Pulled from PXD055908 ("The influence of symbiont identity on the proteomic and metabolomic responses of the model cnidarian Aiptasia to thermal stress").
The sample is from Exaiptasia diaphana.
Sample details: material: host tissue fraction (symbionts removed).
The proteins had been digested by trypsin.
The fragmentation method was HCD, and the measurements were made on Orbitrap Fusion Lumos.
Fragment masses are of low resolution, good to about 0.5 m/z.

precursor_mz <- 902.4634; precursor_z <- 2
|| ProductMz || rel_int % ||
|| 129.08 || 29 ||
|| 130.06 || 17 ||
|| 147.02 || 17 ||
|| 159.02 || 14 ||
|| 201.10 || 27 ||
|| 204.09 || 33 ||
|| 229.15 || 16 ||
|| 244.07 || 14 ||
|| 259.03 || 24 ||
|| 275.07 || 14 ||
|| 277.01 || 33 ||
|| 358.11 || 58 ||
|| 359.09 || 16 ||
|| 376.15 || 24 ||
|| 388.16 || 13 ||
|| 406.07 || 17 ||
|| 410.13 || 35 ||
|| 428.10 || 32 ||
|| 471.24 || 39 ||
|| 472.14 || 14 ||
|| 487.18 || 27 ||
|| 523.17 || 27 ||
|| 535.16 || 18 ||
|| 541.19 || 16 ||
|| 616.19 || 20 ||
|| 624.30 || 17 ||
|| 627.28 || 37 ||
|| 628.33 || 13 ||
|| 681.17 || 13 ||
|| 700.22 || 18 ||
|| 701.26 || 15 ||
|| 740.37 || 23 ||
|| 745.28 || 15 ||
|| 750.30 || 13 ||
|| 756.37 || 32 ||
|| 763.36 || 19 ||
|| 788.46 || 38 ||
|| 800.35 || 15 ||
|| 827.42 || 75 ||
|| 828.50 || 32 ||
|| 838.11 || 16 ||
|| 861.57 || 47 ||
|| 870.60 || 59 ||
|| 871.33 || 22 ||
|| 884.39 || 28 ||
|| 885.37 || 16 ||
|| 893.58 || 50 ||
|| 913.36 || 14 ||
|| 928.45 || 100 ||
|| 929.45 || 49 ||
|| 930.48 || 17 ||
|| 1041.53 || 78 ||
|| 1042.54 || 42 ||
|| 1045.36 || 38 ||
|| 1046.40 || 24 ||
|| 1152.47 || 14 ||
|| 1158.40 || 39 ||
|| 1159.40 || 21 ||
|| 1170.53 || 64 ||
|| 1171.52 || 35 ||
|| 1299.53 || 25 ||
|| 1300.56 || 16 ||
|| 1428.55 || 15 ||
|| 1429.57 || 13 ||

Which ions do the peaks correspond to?
147.02 = y1; 204.09 = y2; 471.24 = y5; 627.28 = y6; 740.37 = y7; 827.42 = y8; 928.45 = y9; 1041.53 = y10; 1170.53 = y11; 1299.53 = y12; 1428.55 = y13; 788.46 = y14++; 838.11 = y15++; 229.15 = b2; 376.15 = b3; 129.08 = y1-H2O; 358.11 = b3-H2O; 487.18 = b4-H2O; 616.19 = b5-H2O; 745.28 = b6-H2O; 201.10 = a2; 893.58 = precursor-H2O++; 359.09 = b3-H2O 13C; 472.14 = y5 13C; 628.33 = y6 13C; 828.50 = y8 13C; 929.45 = y9 13C; 1042.54 = y10 13C; 1171.52 = y11 13C; 1300.56 = y12 13C; 1429.57 = y13 13C

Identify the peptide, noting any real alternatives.
EVM[Oxidation]EEELTSLRPAVGK [99%]

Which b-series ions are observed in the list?
b2 and b3.

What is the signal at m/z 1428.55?
At m/z 1428.55: y13, corresponding to the last 13 residues (EEELTSLRPAVGK), charge 1+.

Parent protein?
Uncharacterized protein (A0A913XQA7), residues 746 to 761.

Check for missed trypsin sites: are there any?
There are none.